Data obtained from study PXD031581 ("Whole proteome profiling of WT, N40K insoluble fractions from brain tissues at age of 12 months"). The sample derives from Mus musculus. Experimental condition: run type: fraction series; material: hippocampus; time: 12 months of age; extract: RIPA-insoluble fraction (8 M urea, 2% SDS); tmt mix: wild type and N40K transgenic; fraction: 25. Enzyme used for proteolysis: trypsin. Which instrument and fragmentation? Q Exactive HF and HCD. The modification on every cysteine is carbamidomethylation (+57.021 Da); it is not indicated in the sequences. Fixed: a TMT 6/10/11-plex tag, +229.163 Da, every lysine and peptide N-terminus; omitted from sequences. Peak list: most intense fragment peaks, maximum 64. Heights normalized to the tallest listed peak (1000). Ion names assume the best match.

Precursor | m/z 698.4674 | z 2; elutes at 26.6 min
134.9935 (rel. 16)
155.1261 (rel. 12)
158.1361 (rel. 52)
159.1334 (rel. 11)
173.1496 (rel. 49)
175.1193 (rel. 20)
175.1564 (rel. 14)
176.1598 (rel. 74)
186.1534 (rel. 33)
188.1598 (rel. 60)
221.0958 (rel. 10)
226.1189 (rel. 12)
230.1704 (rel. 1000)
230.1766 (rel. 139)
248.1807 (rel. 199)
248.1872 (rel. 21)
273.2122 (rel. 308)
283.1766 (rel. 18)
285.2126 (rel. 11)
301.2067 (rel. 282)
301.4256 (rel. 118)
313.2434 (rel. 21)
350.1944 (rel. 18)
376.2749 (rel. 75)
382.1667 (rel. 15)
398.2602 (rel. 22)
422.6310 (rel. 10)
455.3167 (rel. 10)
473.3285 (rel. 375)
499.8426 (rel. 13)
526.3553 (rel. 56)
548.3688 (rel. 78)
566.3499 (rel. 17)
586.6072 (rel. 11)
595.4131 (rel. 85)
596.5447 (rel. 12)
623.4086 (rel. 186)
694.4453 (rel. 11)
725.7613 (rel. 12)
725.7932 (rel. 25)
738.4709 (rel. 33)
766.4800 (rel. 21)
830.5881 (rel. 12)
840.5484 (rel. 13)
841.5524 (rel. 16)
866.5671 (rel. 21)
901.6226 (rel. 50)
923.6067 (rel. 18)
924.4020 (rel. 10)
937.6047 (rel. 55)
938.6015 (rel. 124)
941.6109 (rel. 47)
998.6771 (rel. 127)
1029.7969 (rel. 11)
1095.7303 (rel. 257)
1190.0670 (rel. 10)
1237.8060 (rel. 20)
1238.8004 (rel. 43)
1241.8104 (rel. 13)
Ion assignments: {"intact tag": 230.17, "a1": 273.21, "b1": 301.21, "y1": 376.27, "b2": 398.26, "y2-H2O": 455.32, "y2": 473.33, "y5++": 499.84, "internal-PAK": 526.36, "y6++": 548.37, "b4": 566.35, "internal-PPAK": 623.41, "y3": 830.59, "y4": 901.62, "b5": 923.61, "y5": 998.68, "y6": 1095.73}
Best hit: APPAKPK [very high, 99%]
Formula: C57[13C]12H117N12[15N]3O14 | Intensity explained: 65% | Protein: Myelin-associated oligodendrocyte basic protein (Mobp, Q9D2P8) | Species: Mus musculus | Order taken from the database: none